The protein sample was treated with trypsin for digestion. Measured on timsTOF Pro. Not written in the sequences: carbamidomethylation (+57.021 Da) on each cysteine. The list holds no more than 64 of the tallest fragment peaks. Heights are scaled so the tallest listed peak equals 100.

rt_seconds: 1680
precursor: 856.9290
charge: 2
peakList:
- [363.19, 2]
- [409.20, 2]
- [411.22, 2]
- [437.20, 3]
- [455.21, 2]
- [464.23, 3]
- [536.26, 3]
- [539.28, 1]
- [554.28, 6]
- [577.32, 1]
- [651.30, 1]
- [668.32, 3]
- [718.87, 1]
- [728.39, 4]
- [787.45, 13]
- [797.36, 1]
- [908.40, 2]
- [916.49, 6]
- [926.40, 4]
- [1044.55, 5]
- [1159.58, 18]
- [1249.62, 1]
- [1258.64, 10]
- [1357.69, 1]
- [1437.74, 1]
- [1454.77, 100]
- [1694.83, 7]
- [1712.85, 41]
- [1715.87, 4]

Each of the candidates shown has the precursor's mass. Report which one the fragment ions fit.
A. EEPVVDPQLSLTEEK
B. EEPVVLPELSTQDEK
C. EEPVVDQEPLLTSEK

Answer: C (EEPVVDQEPLLTSEK). Series b and y, matched ions: 6 for A, 5 for B and 14 for C.

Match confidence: near certain
Matched peaks: y3 363.19, int PVVD 411.22, b4-H2O 437.20, b4 455.21, y4 464.23, b5-H2O 536.26, int PVVDQ 539.28, b5 554.28, y5 577.32, b6-H2O 651.30, y13-H2O++ 718.87, y7 787.45, b7 797.36, b8-H2O 908.40, y8 916.49, b8 926.40, y9 1044.55, y10 1159.58, b11 1249.62, y11 1258.64, y13-NH3 1437.74, y13 1454.77, precursor 1712.85